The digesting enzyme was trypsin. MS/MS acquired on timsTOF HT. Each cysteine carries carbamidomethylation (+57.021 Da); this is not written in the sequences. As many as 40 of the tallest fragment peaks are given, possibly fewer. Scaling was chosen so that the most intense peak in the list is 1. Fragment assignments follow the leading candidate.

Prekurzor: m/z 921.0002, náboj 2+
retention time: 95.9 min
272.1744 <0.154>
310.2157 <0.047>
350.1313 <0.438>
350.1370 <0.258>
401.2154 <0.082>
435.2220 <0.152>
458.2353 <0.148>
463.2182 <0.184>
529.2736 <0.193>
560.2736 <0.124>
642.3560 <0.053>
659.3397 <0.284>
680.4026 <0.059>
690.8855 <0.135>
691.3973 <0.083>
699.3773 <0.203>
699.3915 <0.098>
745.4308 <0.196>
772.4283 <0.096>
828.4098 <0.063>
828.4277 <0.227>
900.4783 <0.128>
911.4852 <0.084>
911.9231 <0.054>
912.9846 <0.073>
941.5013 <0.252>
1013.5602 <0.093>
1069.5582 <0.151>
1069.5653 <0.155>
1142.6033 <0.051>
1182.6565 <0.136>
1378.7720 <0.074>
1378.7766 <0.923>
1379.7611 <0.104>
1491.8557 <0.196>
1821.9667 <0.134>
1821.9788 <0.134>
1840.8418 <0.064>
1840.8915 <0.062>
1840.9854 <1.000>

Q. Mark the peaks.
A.
y2+ 272.17
y3+ 401.22
y4+ 458.24
y5+ 529.27
y6+ 642.36
y7+ 699.38
y8+ 828.43
y9+ 941.50
y10+ 1069.57
y11+ 1182.66
y13+ 1378.77
y14+ 1491.86
b3+ 350.14
b4+ 463.22
b5+ 560.27
b6+ 659.34
b7+ 772.43
b8+ 900.48
b9+ 1013.56
b10+ 1142.60
a4+ 435.22
parent+ 1840.99
LPV internal 310.22
PVLQLE internal 680.40

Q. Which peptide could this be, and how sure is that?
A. SFDLPVLQLEGLAGEPR
Match probability: 99%

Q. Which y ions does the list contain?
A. y2, y3, y4, y5, y6, y7, y8, y9, y10, y11, y13 and y14.

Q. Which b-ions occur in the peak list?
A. b3, b4, b5, b6, b7, b8, b9 and b10.